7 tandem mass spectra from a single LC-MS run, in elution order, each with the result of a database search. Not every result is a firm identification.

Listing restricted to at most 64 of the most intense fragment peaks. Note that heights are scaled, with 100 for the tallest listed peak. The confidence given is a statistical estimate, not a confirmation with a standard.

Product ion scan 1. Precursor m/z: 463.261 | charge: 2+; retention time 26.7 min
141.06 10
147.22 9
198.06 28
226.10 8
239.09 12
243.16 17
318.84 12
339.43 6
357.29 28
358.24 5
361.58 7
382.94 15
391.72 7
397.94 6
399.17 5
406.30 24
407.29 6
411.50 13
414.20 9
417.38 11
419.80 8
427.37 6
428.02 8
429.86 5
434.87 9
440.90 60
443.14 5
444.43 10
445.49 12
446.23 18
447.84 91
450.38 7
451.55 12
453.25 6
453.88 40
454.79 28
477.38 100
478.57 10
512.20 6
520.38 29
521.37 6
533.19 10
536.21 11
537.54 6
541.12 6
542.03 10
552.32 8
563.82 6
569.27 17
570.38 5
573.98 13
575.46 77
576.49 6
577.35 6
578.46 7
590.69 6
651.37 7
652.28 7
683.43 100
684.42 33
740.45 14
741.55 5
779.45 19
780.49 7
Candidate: GK[Carbamidomethyl]YYPLK
P(correct): 35%
Close rivals: [Carbamidomethyl]-GKYYPLK (5%)
The site of the modification is ambiguous.
Neutral mass: 924.507 Da
Assigned peaks (best match): 683.43 is y5 | 453.88 is precursor-H2O++ | 684.42 is y5 13C | 520.38 is y4 | 357.29 is y3 | 406.30 is b3 | 779.45 is b6 | 569.27 is b4 | 243.16 is b2 | 434.87 is y6++ | 147.22 is y1 | 552.32 is b4-NH3 | 226.10 is b2-NH3 | 780.49 is b6 13C | 521.37 is y4 13C | 407.29 is b3 13C | 358.24 is y3 13C | 570.38 is b4 13C

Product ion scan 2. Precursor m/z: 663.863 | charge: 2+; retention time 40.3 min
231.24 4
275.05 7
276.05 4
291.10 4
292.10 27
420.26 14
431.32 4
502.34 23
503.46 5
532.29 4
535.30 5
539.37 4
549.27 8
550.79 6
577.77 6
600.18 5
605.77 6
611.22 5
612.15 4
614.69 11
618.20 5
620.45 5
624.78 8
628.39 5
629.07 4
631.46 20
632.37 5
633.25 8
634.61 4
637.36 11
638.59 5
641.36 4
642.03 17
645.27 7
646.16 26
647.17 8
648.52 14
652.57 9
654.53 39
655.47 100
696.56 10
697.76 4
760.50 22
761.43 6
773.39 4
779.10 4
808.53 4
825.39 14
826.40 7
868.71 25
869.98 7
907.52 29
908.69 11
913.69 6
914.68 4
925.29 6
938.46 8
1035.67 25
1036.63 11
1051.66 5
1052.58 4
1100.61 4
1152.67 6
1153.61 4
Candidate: H[Carbamidomethyl]PKFEEILTR
P(correct): 40%
Close rivals: [Carbamidomethyl]-HPKFEEILTR (30%)
The site of the modification is ambiguous.
Neutral mass: 1325.711 Da
Assigned peaks (best match): 654.53 is precursor-H2O++ | 907.52 is y7 | 292.10 is b2 | 1035.67 is y8 | 502.34 is y4 | 760.50 is y6 | 631.46 is y5 | 420.26 is b3 | 825.39 is b6 | 908.69 is y7 13C | 1036.63 is y8 13C | 549.27 is b4-H2O | 938.46 is b7 | 826.40 is b6 13C | 761.43 is y6 13C | 1152.67 is b9 | 1051.66 is b8 | 503.46 is y4 13C | 632.37 is y5 13C | 1052.58 is b8 13C | 1153.61 is b9 13C | 539.37 is a4

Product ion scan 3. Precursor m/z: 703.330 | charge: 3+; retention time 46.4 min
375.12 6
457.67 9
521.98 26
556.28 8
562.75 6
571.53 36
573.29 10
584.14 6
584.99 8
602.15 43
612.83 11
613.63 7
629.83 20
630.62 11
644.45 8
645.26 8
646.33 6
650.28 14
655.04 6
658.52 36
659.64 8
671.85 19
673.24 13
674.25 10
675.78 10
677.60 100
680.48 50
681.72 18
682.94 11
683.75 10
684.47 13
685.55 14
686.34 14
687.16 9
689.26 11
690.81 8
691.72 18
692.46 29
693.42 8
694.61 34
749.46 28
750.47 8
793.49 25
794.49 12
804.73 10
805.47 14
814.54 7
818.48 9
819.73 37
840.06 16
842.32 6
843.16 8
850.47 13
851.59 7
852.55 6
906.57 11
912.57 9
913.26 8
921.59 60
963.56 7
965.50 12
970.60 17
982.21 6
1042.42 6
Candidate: KH[Carbamidomethyl]NNC[Carbamidomethyl]MAEC[Carbamidomethyl]LTPTIYAK
P(correct): 15%
Close rivals: K[Carbamidomethyl]HNNC[Carbamidomethyl]MAEC[Carbamidomethyl]LTPTIYAK (10%); [Carbamidomethyl]-KHNNC[Carbamidomethyl]MAEC[Carbamidomethyl]LTPTIYAK (5%)
The site of the modification is ambiguous.
Neutral mass: 2106.968 Da
Assigned peaks (best match): 602.15 is b9++ | 658.52 is b10++ | 692.46 is y6 | 521.98 is b8++ | 793.49 is y7 | 794.49 is y7 13C | 906.57 is y8 | 913.26 is b7 | 693.42 is y6 13C | 842.32 is b6 | 1042.42 is b8

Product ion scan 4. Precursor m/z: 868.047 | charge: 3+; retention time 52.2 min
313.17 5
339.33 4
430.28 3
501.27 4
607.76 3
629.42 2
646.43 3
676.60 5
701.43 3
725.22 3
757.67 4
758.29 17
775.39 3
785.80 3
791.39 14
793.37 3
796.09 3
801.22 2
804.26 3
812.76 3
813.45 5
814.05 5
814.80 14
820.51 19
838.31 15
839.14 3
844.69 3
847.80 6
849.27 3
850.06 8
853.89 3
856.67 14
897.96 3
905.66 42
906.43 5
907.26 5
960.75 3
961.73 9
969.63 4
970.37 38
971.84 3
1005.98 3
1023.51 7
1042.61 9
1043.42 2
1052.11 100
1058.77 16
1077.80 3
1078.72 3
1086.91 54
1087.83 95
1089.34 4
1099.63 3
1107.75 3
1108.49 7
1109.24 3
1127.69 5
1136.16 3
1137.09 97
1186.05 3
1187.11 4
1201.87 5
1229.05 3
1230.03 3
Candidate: GSSVVAYEGQSWHDYC[Carbamidomethyl]FHC[Carbamidomethyl]K[Carbamidomethyl]K
P(correct): 35%
Close rivals: GSSVVAYEGQSWHDYC[Carbamidomethyl]FH[Carbamidomethyl]C[Carbamidomethyl]KK (30%)
The site of the modification is ambiguous.
Neutral mass: 2601.119 Da
Assigned peaks (best match): 1086.91 is y16++ | 905.66 is y13++ | 970.37 is y14++ | 820.51 is y19+++ | 758.29 is y17+++ or y5-H2O | 791.39 is y18+++ | 1042.61 is y15-H2O++ | 313.17 is b4-H2O | 501.27 is b6 | 793.37 is b8 | 775.39 is b8-H2O | 430.28 is b5 | 1186.05 is y18++ | 1099.63 is y7 | 629.42 is y4

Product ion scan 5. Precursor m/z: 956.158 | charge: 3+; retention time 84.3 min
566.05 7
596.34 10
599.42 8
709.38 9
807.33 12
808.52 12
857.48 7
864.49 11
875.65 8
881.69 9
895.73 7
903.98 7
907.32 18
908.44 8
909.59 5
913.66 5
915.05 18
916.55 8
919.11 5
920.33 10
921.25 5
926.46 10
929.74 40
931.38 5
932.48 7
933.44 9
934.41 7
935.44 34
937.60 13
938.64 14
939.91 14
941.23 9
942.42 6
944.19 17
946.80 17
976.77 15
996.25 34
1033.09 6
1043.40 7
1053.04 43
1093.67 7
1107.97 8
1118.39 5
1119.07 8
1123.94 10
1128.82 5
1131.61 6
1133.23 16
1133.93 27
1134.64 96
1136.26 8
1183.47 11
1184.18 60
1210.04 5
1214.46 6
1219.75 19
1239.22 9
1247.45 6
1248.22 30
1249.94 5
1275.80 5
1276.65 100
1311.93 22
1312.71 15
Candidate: GSVAGGAVYLVYDQ[Deamidated]ELLGPSDKSEAALR
P(correct): 40%
Close rivals: none in contention
Neutral mass: 2865.452 Da
Assigned peaks: 1276.65 is y24++ | 1134.64 is y20++ | 1184.18 is y21++ | 1053.04 is y19++ | 996.25 is y18++ | 1248.22 is y23++ | 1219.75 is y22++ | 599.42 is b8 | 857.48 is b10-H2O

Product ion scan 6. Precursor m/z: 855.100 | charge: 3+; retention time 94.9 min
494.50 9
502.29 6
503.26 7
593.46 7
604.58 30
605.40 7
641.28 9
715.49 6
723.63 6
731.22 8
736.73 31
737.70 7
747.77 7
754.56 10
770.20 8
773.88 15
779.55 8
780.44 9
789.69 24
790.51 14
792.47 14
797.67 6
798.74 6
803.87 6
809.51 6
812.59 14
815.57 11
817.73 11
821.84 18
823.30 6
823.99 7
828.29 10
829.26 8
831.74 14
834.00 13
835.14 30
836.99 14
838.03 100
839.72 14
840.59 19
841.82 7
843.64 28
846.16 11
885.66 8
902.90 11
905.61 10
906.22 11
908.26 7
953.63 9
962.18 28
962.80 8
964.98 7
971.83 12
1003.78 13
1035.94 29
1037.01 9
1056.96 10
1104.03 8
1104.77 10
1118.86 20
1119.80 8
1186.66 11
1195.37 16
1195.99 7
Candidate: LNEHFLNTTDFLDTIK[Carbamidomethyl]SNLDR
P(correct): 65%
Close rivals: LNEHFLNTTDFLDTIKSNLD[Carbamidomethyl]R (5%)
The site of the modification is ambiguous.
Neutral mass: 2562.278 Da
Assigned peaks (best match): 736.73 is y18+++ | 604.58 is y5 | 1035.94 is y17++ | 962.18 is y16++ | 789.69 is y6 | 1118.86 is y9 | 1195.37 is b20++ | 790.51 is y6 13C | 831.74 is b14++ | 1003.78 is y8 | 971.83 is b16-H2O++ | 754.56 is b6 | 905.61 is y15++ | 494.50 is b4 | 885.66 is y7-NH3 | 1119.80 is y9 13C | 593.46 is b10++ | 605.40 is y5 13C | 747.77 is y12++ | 723.63 is b12++

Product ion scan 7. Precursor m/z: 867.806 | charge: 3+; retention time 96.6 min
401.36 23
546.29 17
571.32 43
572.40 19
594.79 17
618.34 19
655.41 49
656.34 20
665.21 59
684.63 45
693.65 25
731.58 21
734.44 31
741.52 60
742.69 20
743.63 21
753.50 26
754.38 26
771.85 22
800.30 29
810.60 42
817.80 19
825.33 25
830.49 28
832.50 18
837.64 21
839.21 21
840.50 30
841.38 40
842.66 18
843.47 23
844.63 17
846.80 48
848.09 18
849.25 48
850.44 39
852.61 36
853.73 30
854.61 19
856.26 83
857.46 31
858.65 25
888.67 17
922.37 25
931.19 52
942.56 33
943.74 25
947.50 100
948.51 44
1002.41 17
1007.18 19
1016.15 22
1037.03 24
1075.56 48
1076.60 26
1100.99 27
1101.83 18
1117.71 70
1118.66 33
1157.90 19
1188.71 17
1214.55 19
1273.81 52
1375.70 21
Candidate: TGVK[Carbamidomethyl]DLTAVSNNAGVDNFGLGLLLR
P(correct): 40%
Close rivals: [Carbamidomethyl]-TGVKDLTAVSNNAGVDNFGLGLLLR (15%); TGVKD[Carbamidomethyl]LTAVSNNAGVDNFGLGLLLR (15%)
The site of the modification is ambiguous.
Neutral mass: 2600.396 Da
Assigned peaks (best match): 1117.71 is y10 | 741.52 is y7 | 665.21 is b13++ | 931.19 is b18++ | 1273.81 is y12 | 684.63 is y6 | 571.32 is y5 | 942.56 is b9 | 1118.66 is y10 13C | 800.30 is b16++ | 830.49 is y16++ | 1100.99 is b22++ | 754.38 is b7-H2O | 693.65 is b14++ | 943.74 is b9 13C | 843.47 is b8 | 401.36 is y3 | 1016.15 is b20++ | 742.69 is y7 13C | 1157.90 is b23++ | 1007.18 is b20-H2O++ | 888.67 is y8

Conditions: Species of origin: Mus musculus. Digestion enzyme: trypsin. Mass spectrometer LTQ Orbitrap Elite, fragmentation CID. Fragment m/z values are accurate only to about 0.5.